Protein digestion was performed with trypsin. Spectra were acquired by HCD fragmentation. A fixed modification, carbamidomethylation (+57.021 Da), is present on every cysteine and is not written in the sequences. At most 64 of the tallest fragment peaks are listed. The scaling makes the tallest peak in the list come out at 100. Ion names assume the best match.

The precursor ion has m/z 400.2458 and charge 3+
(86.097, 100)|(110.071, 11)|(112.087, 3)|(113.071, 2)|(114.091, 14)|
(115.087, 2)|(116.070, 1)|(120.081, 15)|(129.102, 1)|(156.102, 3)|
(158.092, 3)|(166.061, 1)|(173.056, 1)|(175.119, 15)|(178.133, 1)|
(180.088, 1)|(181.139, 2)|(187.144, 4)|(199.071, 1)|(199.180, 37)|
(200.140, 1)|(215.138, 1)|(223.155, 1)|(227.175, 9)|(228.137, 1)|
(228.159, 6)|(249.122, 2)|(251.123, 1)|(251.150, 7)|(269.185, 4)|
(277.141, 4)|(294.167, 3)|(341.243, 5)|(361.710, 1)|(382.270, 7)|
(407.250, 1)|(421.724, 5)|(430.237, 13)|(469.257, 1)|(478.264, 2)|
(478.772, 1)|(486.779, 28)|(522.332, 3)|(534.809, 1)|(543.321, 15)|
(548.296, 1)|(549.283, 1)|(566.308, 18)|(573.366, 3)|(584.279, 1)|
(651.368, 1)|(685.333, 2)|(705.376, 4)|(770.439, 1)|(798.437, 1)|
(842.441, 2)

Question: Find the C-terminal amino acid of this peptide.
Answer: Arginine, symbol R.

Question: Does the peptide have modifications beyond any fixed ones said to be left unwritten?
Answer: Negative.

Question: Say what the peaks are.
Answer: 175.119 = y1, 469.257 = y3, 566.308 = y4, 361.710 = y5²⁺, 430.237 = y6²⁺, 486.779 = y7²⁺, 543.321 = y8²⁺, 227.175 = b2, 158.092 = y1-NH3, 548.296 = y4-H2O, 549.283 = y4-NH3, 705.376 = y5-NH3, 842.441 = y6-NH3, 421.724 = y6-NH3²⁺, 478.264 = y7-NH3²⁺, 534.809 = y8-NH3²⁺, 199.180 = a2, 223.155 = internal-LH-CO, 251.150 = internal-LH, 294.167 = internal-HR, 407.250 = internal-LHR, 86.097 = immonium L/I, 110.071 = immonium H, 112.087 = immonium R-NH3, 120.081 = immonium F

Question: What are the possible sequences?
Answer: LLLHRPFFR
Conf.: secure
Other contenders: nothing close

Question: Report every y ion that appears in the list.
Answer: y1, y3, y4, y5, y6, y7 and y8.

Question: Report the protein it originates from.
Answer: Dimethyladenosine transferase (DIMT1, Q9UNQ2), residues 141 to 149.

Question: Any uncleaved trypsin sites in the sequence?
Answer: No missed sites.